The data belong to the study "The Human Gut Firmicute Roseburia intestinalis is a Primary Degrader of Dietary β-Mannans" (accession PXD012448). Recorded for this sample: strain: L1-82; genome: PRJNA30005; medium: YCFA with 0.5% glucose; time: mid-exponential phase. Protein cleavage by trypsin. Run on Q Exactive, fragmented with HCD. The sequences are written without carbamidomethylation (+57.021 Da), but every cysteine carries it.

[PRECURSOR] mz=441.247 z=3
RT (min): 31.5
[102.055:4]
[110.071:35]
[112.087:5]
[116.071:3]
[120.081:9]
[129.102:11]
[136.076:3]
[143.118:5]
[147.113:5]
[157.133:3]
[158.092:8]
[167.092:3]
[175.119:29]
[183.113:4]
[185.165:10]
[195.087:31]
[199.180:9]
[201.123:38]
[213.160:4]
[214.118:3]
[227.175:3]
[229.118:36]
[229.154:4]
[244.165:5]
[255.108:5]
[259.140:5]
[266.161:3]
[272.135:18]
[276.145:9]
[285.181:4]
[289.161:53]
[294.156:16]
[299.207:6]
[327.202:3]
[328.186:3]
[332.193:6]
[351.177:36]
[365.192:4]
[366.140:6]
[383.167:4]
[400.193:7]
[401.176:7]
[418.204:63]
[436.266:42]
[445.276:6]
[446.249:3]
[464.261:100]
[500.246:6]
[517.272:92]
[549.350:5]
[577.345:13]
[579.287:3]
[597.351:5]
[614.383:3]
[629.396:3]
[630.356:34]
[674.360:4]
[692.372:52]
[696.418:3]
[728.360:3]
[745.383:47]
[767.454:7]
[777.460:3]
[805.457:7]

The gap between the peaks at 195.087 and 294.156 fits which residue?
The difference is 99.069, which corresponds to valine (V), residue mass 99.068.

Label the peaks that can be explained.
  102.055 immonium E
  110.071 immonium H
  112.087 immonium R-NH3
  158.092 y1-NH3
  167.092 a2
  175.119 y1
  185.165 int IV-CO
  195.087 b2
  199.180 int II-CO
  201.123 int ID-CO
  213.160 int IV
  214.118 int GVG
  227.175 int II
  229.118 int ID
  259.140 y4^2+
  266.161 a3
  272.135 y2-NH3
  276.145 b3-H2O
  289.161 y2
  294.156 b3
  327.202 int GVGI
  328.186 int DIV
  351.177 b4
  400.193 y3-H2O
  401.176 y3-NH3
  418.204 y3
  436.266 a5
  446.249 b5-H2O
  464.261 b5
  500.246 y4-NH3
  517.272 y4
  549.350 a6
  577.345 b6
  630.356 y5
  674.360 b7-H2O
  692.372 b7
  728.360 y6-NH3
  745.383 y6
  777.460 a8
  805.457 b8

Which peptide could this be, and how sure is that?
HGVGIIDIVENR
Posterior probability: 99%

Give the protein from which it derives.
Argininosuccinate synthase (argG, C7GEI5), residues 254 to 265.

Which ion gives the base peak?
m/z 464.261 corresponds to b5, i.e. the first 5 residues (HGVGI), charge 1+.

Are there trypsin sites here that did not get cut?
No.

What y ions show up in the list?
y1, y2, y3, y4, y5 and y6.